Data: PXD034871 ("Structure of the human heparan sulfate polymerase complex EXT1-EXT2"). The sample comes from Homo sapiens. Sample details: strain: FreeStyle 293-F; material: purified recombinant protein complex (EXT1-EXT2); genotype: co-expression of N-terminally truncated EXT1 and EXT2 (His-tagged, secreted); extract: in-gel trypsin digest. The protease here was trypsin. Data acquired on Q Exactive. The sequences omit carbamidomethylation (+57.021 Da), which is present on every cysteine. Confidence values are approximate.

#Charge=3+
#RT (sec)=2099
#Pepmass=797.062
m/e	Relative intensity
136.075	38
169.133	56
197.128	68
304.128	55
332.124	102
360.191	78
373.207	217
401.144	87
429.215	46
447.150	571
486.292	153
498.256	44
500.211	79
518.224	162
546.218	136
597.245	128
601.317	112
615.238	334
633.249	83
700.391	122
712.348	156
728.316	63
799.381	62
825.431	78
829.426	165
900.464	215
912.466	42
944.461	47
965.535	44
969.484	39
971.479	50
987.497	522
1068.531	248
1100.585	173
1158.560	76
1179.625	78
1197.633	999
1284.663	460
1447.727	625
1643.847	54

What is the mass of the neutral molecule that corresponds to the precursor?
(m/z − 1.00728) × 3 = 2388.164 Da.

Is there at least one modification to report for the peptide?
Yes: cyclisation to pyroglutamate on the N-terminus.

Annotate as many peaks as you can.
373.207,y3
486.292,y4
601.317,y5
700.391,y6
829.426,y7
900.464,y8
987.497,y9
1100.585,y10
1197.633,y11
1284.663,y12
1447.727,y13
1643.847,y15
332.124,b3
447.150,b4
546.218,b5
633.249,b6
969.484,y9-H2O
1179.625,y11-H2O
615.238,b6-H2O
728.316,b7-H2O
304.128,a3
518.224,a5
169.133,internal PV-CO
197.128,internal PV
360.191,internal PVY
498.256,internal PLSAE
136.075,imm Y

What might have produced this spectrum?
(pyro)-QGYDVSIPVYSPLSAEVDLPEK
Probability correct: 0.99

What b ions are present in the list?
b3, b4, b5 and b6.

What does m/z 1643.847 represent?
m/z 1643.847, ion y15, the last 15 residues (PVYSPLSAEVDLPEK), charge 1+.

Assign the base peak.
At m/z 1197.633: y11, corresponding to the last 11 residues (PLSAEVDLPEK), charge 1+.

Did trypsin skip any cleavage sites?
Zero.